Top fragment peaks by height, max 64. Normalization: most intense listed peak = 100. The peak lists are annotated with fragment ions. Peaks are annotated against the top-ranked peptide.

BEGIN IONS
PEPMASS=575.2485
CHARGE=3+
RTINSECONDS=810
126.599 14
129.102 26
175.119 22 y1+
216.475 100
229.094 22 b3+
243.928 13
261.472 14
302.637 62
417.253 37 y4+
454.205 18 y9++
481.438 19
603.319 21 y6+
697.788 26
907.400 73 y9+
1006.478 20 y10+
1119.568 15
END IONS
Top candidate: GGNTGDSEVGSC(+57.02)ADGGKR (prob. 90%)
Calculated monoisotopic mass: 1722.7227 Da; Precursor mass error: +0.5 ppm; Explained intensity: 42%; Backbone bonds with an ion: 6 of 17; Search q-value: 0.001; Observed mass: 1722.724 Da; Order taken from the database: G1-N3, T4-E8, G10-C12, A13-D14, G15-K17

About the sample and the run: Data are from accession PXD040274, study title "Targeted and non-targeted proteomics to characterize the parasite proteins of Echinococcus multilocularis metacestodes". Sample from Echinococcus multilocularis. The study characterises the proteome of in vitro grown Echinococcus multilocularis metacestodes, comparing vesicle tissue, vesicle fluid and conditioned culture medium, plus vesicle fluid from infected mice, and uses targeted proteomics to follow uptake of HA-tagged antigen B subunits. Sample details: material: metacestode vesicle tissue; method: nanoLC C18, Q Exactive, data-dependent label-free. For digestion, trypsin was used. Fragmentation used: HCD.